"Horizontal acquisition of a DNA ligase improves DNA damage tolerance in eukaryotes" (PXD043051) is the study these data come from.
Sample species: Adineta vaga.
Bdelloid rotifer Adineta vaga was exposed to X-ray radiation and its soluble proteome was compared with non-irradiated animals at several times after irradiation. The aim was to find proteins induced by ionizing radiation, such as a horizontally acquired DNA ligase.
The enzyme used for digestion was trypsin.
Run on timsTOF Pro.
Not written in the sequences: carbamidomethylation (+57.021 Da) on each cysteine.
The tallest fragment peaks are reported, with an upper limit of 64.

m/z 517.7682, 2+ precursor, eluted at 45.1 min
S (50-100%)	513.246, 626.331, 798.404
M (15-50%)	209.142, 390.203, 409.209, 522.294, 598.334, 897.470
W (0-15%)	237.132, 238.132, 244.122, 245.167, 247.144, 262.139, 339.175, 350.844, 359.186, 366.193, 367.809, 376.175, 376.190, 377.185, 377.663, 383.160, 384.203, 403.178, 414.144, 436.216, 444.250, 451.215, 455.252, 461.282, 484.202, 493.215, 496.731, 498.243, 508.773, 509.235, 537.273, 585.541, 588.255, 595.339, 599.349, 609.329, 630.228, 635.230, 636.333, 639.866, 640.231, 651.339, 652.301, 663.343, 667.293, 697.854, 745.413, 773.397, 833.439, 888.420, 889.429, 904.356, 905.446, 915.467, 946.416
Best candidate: HVFELFDK (near certain, 99%)
Modified residues: none
Molecular formula: C50H71N11O13
Precursor error: -1.4 ppm
Share of listed intensity explained: 70%
Cleavages seen: 7 of 7
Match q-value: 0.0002
Source protein: EF-hand domain-containing protein (EDS130_LOCUS18684, A0A813PQV8)
Position in protein: 14-21
Residues whose order the peaks leave open: none
Interpreted peaks:
y2	262.139
y3	409.209
y4	522.294
y5	651.339
y6	798.404
y7	897.470
b2	237.132
b3	384.203
b4	513.246
b5	626.331
b6	773.397
b7	888.420
b3-H2O	366.193
a2	209.142
a5	598.334
precursor-H2O(2+)	508.773
int(VF)	247.144
int(VFE)	376.190
int(FEL)	390.203
int(FELF)	537.273